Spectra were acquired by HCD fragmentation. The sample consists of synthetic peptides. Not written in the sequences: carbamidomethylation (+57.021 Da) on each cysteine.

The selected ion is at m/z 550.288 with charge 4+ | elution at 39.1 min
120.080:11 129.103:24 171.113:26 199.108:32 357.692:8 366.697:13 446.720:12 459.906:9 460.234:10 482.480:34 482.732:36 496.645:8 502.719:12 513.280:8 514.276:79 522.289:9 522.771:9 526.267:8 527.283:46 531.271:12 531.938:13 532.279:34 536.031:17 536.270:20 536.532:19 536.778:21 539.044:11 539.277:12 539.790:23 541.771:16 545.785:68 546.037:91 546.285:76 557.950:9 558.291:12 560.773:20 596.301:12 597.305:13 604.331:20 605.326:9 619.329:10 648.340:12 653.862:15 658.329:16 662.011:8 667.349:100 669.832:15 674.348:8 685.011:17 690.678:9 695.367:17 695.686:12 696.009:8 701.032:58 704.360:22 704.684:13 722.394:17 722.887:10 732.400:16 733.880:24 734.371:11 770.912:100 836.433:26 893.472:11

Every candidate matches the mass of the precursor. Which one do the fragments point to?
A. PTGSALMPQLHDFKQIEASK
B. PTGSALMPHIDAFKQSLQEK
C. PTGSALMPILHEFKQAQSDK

B, namely PTGSALMPHIDAFKQSLQEK.

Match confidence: secure
Peak identities: 120.080: F immonium, 129.103: y1-18, 171.113: a2, 199.108: b2, 357.692: y6-18^2, 366.697: y6^2, 446.720: b9^2, 514.276: y13^3, 527.283: b6, 532.279: b15^3, 539.790: y9^2, 545.785: precursor-18^4, 546.037: precursor-17^4, 546.285: precursor-17^4 iso1, 557.950: y14^3, 560.773: b11^2, 596.301: b12^2, 597.305: y10^2, 604.331: y5, 619.329: y16^3, 648.340: y17^3, 653.862: y11^2, 658.329: b7, 667.349: y18^3, 669.832: b13^2, 701.032: y19^3, 722.394: y12^2, 732.400: y6, 733.880: b14^2, 770.912: y13^2, 836.433: y14^2